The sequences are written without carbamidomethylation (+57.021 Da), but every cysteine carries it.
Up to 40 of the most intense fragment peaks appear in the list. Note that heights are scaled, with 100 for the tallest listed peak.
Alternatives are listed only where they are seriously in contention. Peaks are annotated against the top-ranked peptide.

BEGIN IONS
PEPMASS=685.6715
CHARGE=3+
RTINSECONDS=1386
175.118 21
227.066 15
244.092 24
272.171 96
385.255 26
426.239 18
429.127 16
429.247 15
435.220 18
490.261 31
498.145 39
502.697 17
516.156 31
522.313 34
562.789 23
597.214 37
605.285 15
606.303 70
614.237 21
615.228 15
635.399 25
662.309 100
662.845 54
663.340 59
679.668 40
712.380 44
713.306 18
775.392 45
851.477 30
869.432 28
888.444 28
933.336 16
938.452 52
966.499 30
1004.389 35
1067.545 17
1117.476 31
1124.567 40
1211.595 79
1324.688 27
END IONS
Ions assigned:
  272.171 y2
  1211.595 y11
  606.303 y11^2
  662.845 y12^2
  712.380 y13^2
  1124.567 y10
  679.668 prec-H2O^3
  522.313 y4
  516.156 b5-NH3
  851.477 y7
  966.499 y8
  1324.688 y12
  385.255 y3
  635.399 y5
  244.092 b2
  562.789 y10^2
  614.237 b6-H2O
  175.118 y1
  426.239 y7^2
  713.306 b7-H2O
  1067.545 y9
  429.127 b4-NH3
  615.228 b6-NH3
  227.066 b2-NH3
Candidate: QDSDSVVLSGTDSELHIPR, 99%
Mods: none; Precursor error: +0.5 ppm; Explained intensity: 59%; Backbone bonds with an ion: 13 of 18; Precursor neutral mass: 2053.993 Da; Stretches of unproven order: Q1-D2, S3-V6, S13-E14

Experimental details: This sample is of Homo sapiens origin. Experimental condition: strain: HEK293T; material: virus-like particles; genotype: GAG-TANK bait. Fragmentation method: HCD.